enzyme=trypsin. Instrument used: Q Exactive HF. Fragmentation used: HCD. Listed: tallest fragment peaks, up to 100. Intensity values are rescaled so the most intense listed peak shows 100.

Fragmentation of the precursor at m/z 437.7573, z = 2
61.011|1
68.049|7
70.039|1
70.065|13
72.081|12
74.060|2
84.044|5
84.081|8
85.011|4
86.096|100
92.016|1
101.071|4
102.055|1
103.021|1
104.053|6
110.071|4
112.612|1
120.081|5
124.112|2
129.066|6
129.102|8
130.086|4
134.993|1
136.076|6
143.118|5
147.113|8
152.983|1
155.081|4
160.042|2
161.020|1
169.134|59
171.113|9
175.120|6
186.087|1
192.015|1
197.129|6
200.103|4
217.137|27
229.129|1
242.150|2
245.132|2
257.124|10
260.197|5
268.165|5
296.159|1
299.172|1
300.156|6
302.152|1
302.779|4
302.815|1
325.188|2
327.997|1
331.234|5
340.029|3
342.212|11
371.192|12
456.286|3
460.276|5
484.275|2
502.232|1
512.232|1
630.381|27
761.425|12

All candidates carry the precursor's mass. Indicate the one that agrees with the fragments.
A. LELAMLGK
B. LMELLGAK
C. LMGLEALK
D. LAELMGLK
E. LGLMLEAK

It's C: LMGLEALK. The counts of b and y ions that match are 2 for A, 4 for B, 8 for C, 3 for D and 5 for E.

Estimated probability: 99%
Fragment annotation: 84.044 = imm. E-H2O; 84.081 = imm. K-NH3; 86.096 = imm. L/I; 102.055 = imm. E; 104.053 = imm. M; 129.102 = y(1)-H2O; 130.086 = y(1)-NH3; 143.118 = internal GL-CO; 147.113 = y(1); 171.113 = internal GL; 217.137 = a(2); 245.132 = b(2); 260.197 = y(2); 300.156 = internal GLE; 302.152 = b(3); 331.234 = y(3); 371.192 = internal GLEA; 460.276 = y(4); 630.381 = y(6); 761.425 = y(7)